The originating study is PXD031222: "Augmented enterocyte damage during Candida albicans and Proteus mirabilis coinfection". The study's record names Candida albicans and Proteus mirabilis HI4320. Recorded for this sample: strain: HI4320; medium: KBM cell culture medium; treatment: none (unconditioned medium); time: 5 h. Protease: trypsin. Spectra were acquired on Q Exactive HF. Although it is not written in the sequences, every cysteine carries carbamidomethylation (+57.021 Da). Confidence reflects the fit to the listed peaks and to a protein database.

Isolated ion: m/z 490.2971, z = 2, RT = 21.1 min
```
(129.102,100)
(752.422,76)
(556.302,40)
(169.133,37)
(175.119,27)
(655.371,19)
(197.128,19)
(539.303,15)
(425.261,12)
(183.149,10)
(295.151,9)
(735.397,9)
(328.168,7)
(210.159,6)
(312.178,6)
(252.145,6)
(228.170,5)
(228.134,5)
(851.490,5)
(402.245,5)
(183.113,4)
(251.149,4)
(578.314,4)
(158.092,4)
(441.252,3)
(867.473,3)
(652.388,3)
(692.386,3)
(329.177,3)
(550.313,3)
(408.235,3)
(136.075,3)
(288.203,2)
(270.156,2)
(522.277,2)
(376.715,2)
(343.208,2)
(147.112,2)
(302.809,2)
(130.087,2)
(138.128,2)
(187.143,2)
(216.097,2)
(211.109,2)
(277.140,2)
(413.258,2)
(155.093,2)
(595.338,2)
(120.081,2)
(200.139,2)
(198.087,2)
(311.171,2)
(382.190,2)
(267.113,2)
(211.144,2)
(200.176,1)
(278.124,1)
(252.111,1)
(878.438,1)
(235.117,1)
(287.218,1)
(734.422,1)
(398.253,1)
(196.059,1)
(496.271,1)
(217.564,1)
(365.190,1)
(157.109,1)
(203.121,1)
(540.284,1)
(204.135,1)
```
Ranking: {"KVPVMLHR": "99%"}
Mods: none | Bond coverage: 7 of 7 | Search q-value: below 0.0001 | Protein match: Threonine--tRNA ligase (thrS, B4ETK6) | Residues: 505-512 | Neutral mass: 978.580 Da
Fragment assignments:
175.12,y1 +R
312.18,y2 +H
425.26,y3 +L
556.30,y4 +M
655.37,y5 +V
752.42,y6 +P
376.72,y6²⁺
851.49,y7 +V
228.17,b2 +KV
157.11,y1-H2O
158.09,y1-NH3
295.15,y2-NH3
408.24,y3-NH3
735.40,y6-NH3
210.16,b2-H2O
211.14,b2-NH3
204.14,b4-NH3²⁺
200.18,a2
169.13,int. VP-CO
197.13,int. VP
251.15,int. LH
328.17,int. PVM
382.19,int. MLH
441.25,int. PVML
578.31,int. PVMLH
Probably co-isolated: LNTIHNLR/2 at m/z 490.79, with b2 228.13, y2 288.20, y3 402.25, y4 539.30, y5 652.39, y7 867.47